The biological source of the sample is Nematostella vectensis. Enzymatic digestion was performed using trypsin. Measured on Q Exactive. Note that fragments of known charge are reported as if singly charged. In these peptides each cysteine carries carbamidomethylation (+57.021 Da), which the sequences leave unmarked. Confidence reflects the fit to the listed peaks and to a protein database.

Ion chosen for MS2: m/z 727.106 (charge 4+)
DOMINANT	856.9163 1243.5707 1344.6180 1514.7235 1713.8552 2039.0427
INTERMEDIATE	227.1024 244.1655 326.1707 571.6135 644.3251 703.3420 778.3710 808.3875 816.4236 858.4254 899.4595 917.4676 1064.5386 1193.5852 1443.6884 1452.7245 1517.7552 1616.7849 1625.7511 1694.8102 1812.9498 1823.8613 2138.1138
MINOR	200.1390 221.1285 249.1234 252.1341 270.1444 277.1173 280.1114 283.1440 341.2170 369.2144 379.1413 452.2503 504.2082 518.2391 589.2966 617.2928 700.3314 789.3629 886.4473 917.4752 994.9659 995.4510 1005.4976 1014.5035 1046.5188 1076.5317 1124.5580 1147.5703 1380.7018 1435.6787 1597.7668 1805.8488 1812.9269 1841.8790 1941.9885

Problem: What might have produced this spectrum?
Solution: KAPEYNLTFEPTAVTPIEDRDNCPK, 99%

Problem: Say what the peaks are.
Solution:
1243.5707: y10
856.9163: y15²⁺
1344.6180: y11
1514.7235: y13
1443.6884: y12
1694.8102: y15-H2O
899.4595: b8-H2O
1193.5852: b10
571.6135: y15³⁺
808.3875: y14²⁺
1823.8613: y16-H2O
227.1024: int. PE
1064.5386: b9
244.1655: y2
816.4236: b7
703.3420: b6
1597.7668: y14-H2O
518.2391: y4
1841.8790: y16
270.1444: int. PTA
789.3629: y6
589.2966: b5
252.1341: int. PTA-H2O
277.1173: int. FE
617.2928: int. PEYNL
249.1234: int. TF
994.9659: y17²⁺
369.2144: int. PTAV
917.4752: b8
221.1285: int. TF-CO
504.2082: int. PEYN
200.1390: b2

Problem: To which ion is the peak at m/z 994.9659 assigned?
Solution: That peak, m/z 994.9659, is y17²⁺: the last 17 residues (FEPTAVTPIEDRDNCPK), charge 2+.

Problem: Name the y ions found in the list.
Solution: y2, y4, y6, y10, y11, y12, y13, y14, y15, y16 and y17.

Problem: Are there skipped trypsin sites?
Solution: The number of missed sites is 2: after K1 and R20.